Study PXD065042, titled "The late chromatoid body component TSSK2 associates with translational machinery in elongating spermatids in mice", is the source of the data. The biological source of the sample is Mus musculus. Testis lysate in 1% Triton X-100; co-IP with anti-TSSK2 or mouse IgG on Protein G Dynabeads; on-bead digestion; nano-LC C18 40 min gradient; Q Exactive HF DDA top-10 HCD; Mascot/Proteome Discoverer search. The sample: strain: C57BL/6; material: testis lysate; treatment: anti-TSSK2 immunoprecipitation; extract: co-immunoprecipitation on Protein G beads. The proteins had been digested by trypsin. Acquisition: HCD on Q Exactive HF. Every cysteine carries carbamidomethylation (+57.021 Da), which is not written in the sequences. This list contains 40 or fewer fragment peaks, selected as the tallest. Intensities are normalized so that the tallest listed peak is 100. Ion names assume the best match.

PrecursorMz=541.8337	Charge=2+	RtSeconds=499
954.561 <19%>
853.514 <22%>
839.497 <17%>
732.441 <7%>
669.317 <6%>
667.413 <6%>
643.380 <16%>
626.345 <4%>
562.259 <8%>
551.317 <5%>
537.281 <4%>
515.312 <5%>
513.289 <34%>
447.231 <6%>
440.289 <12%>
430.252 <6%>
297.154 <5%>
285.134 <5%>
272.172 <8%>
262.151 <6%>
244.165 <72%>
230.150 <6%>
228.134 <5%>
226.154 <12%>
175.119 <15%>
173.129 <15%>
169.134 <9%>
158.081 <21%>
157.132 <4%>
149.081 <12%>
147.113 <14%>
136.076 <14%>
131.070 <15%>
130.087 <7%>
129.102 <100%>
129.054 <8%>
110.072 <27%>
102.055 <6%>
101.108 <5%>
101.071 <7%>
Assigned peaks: y1 (147.113); y2 (244.165); y4 (440.289); y6 (667.413); y8 (853.514); y9 (954.561); b2 (230.150); b6 (643.380); b8 (839.497); y1-18 (129.102); y1-17 (130.087); y2-18 (226.154); y5-17 (551.317); b6-17 (626.345); a1 (101.108); immonium Q (101.071)
Peptide matches:
#1 KTSVVQPVPK, secure
Molecular formula: C49H87N13O14 | Error: +3.0 ppm | From protein: Scm polycomb group protein like 2 (Scml2, B1AVB3) | Position in protein: 651-660 | Organism: Mus musculus | Stretches of unproven order: S3-V4, V5-Q6, P7-V8